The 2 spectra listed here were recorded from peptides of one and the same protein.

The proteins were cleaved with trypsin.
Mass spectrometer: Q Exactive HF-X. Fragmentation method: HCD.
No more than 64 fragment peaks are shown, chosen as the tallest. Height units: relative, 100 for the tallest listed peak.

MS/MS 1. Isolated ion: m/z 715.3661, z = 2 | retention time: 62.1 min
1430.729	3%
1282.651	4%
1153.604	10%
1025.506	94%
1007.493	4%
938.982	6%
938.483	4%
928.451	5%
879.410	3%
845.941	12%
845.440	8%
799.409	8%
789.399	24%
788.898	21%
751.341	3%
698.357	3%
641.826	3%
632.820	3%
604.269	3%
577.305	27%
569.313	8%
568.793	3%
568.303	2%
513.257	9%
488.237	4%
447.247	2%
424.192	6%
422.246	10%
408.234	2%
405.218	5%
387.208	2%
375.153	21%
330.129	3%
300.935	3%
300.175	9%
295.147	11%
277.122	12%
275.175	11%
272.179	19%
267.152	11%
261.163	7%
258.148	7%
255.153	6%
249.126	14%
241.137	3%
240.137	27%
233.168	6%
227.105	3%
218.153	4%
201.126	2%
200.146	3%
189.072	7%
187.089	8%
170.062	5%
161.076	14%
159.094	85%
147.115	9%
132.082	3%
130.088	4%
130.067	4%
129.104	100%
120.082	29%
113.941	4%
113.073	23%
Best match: FEKPETEFFGAK
Chance of being right: 99%
Assignments: 147.12 y1 +K, 218.15 y2 +A, 275.18 y3 +G, 422.25 y4 +F, 569.31 y5 +F, 698.36 y6 +E, 799.41 y7 +T, 928.45 y8 +E, 1025.51 y9 +P, 513.26 y9++, 1153.60 y10 +K, 577.31 y10++, 1282.65 y11 +E, 641.83 y11++, 277.12 b2 +FE, 405.22 b3 +K, 129.10 y1-H2O, 130.09 y1-NH3, 201.13 y2-NH3, 258.15 y3-NH3, 1007.49 y9-H2O, 568.30 y10-H2O++, 568.79 y10-NH3++, 632.82 y11-H2O++, 387.21 b3-H2O, 249.13 a2, 424.19 internal EFF, 604.27 internal PETEF, 751.34 internal PETEFF, 120.08 imm F

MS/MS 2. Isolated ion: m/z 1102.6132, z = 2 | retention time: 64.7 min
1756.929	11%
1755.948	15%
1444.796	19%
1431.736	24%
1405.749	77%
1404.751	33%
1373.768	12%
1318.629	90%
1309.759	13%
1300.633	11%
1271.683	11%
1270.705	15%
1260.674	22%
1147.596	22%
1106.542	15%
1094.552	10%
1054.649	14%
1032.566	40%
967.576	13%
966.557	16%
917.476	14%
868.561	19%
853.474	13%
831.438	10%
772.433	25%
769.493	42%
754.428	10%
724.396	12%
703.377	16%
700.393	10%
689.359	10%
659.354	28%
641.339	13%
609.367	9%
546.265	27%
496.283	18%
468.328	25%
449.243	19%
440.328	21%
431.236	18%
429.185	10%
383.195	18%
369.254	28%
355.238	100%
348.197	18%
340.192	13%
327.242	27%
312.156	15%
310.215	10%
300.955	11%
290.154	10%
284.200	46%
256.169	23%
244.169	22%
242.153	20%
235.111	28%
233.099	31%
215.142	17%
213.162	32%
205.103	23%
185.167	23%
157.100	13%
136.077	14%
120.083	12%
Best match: YALTPDVAIIDPQFVMSVPK
Chance of being right: 90%
Assignments: 244.17 y2 +PK, 1032.57 y9, 1147.60 y10 +D, 1260.67 y11 +I, 1373.77 y12 +I, 1444.80 y13 +A, 772.43 y14++ +V, 1755.95 y16 +PD, 235.11 b2 +YA, 348.20 b3 +L, 449.24 b4 +T, 831.44 b8, 431.24 b4-H2O, 1756.93 b16-H2O, 284.20 internal VAI, 383.20 internal PDVA, 496.28 internal PDVAI, 609.37 internal PDVAII, 120.08 imm F, 136.08 imm Y

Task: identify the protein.
Aldehyde-alcohol dehydrogenase (adhE, A0AAW9JXB7, Carnobacterium maltaromaticum).

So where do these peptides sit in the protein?
FEKPETEFFGAK (569-580), YALTPDVAIIDPQFVMSVPK (634-653).

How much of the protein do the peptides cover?
The protein has 869 residues and they cover 32 of them (4%).